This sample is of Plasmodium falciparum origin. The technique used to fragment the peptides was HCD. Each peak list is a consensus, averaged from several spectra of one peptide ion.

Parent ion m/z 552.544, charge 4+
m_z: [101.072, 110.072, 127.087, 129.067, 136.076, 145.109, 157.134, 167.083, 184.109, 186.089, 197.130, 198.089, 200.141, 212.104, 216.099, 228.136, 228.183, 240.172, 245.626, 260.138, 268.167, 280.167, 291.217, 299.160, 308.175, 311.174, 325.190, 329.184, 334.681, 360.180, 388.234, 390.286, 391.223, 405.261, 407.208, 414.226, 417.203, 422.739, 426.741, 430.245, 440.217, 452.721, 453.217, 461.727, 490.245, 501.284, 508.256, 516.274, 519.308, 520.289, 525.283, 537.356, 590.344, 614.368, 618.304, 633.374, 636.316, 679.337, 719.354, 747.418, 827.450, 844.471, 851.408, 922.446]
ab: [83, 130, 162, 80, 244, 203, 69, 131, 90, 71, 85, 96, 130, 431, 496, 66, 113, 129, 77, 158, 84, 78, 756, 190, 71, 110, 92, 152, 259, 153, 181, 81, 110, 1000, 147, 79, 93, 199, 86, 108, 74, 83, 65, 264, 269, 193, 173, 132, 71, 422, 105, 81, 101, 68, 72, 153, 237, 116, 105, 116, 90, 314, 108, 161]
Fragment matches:
101.072: imm Q
145.109: intact tag
184.109: int PN-CO
186.089: int NA
198.089: int TN-H2O
200.141: int NL-CO
212.104: int PN
216.099: int TN
228.136: int NL
260.138: b1+
291.217: y1+
311.174: int LTN-H2O
325.190: int NLP
329.184: int LTN
388.234: y2-NH3+
405.261: y2+
407.208: b2+
414.226: y6-NH3++
422.739: y6++
440.217: int PNLD
490.245: b3-H2O+
508.256: b3+
520.289: y3+
618.304: b4-H2O+
633.374: y4+
636.316: b4+
719.354: b5-H2O+
747.418: y5+
827.450: y6-NH3+
844.471: y6+
851.408: b6+
922.446: b7+
Plausible peptides: {"(itraq4)-DFTQTNALTNLPNLDNK(itraq4)": "firm, 99%"}
Formula: C90[13C]6H155N25[15N]2O32
Matched intensity: 64%
Backbone bonds with an ion: 12 of 16
From protein: High molecular weight rhoptry protein 2 (RhopH2, C0H571)
Protein's organism: Plasmodium falciparum
Order not fixed by the main ion series: T5-N6, L8-L11